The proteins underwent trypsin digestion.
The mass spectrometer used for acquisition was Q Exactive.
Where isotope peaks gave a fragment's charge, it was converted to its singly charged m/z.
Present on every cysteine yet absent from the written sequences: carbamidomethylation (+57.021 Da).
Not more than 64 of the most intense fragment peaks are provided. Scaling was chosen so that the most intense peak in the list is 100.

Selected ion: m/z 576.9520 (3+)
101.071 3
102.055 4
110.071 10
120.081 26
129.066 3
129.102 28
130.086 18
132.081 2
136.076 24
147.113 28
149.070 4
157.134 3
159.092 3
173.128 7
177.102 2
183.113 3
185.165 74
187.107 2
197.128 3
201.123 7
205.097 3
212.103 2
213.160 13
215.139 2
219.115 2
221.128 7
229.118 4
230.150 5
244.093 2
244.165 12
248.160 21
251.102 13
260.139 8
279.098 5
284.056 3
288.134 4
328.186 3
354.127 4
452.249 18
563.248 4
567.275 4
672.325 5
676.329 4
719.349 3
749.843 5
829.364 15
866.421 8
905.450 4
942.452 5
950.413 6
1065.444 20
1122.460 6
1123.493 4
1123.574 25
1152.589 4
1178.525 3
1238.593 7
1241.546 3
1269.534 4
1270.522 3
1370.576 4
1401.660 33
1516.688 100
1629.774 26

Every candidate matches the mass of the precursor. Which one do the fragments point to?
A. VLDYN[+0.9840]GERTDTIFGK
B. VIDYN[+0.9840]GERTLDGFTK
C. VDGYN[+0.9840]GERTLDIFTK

B, which is VIDYN[+0.9840]GERTLDGFTK. Looking at matched b and y ions, we get 8 for A, 11 for B and 3 for C.

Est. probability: 99%
Peak identities:
| m/z | ion |
|---|---|
| 147.113 | y1 |
| 248.160 | y2 |
| 452.249 | y4 |
| 567.275 | y5 |
| 1123.574 | y10 |
| 1238.593 | y11 |
| 1401.660 | y12 |
| 1516.688 | y13 |
| 1629.774 | y14 |
| 213.160 | b2 |
| 328.186 | b3 |
| 129.102 | y1-H2O |
| 130.086 | y1-NH3 |
| 230.150 | y2-H2O |
| 749.843 | y13-H2O(2+) |
| 185.165 | a2 |
| 177.102 | int. GF-CO |
| 197.128 | int. TL-H2O |
| 201.123 | int. ID-CO |
| 205.097 | int. GF |
| 215.139 | int. TL |
| 229.118 | int. ID |
| 251.102 | int. DY-CO |
| 279.098 | int. DY |
| 102.055 | Imm-E |
| 120.081 | Imm-F |
| 136.076 | Imm-Y |